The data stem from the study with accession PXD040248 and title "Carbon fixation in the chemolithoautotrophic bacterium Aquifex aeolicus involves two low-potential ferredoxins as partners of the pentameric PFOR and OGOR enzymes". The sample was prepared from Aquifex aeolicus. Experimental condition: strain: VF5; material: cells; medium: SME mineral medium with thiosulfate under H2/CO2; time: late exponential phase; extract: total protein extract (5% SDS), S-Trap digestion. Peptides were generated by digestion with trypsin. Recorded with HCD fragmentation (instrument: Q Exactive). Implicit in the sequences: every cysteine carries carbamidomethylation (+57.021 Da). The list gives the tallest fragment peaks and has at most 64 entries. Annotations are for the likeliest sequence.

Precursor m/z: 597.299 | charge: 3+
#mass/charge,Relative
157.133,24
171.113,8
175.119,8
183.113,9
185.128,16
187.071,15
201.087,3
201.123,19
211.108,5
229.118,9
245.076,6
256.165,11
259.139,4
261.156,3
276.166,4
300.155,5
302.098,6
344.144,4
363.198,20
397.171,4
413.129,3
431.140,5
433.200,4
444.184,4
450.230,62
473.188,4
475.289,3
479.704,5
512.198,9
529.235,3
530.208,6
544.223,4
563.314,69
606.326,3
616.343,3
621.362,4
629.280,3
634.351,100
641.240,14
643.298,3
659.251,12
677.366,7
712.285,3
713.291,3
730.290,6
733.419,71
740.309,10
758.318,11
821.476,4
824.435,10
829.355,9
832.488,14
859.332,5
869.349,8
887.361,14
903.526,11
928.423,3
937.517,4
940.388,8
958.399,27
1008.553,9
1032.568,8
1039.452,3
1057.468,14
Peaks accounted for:
  175.119 y1 +R
  276.166 y2 +T
  363.198 y3 +S
  450.230 y4 +S
  563.314 y5 +I
  634.351 y6 +A
  733.419 y7 +V
  832.488 y8 +V
  903.526 y9 +A
  1032.568 y10 +E
  229.118 b2 +EV
  530.208 b5 +GED
  659.251 b6 +E
  758.318 b7 +V
  887.361 b8 +E
  958.399 b9 +A
  1057.468 b10 +V
  259.139 y2-NH3
  433.200 y4-NH3
  616.343 y6-H2O
  211.108 b2-H2O
  397.171 b4-H2O
  512.198 b5-H2O
  641.240 b6-H2O
  740.309 b7-H2O
  869.349 b8-H2O
  940.388 b9-H2O
  1039.452 b10-H2O
  201.123 a2
  157.133 internal AI-CO
  171.113 internal AV
  185.128 internal AI
  187.071 internal GE
  201.087 internal EA
  245.076 internal ED
  300.155 internal VEA
  302.098 internal GED
  344.144 internal DEV
  431.140 internal GEDE
  473.188 internal EDEV
First choice: EVGEDEVEAVVAISSTR
Reliability: 99%
Theoretical neutral mass: 1788.8741 Da; Intensity explained: 84%; Bonds covered: 13 of 16; Protein: Ribosome hibernation promoting factor (hpf, O67537); Location: 52-68; Protein's organism: Aquifex aeolicus; Observed mass: 1788.875 Da; Order taken from the database: E1-V2, G3-D5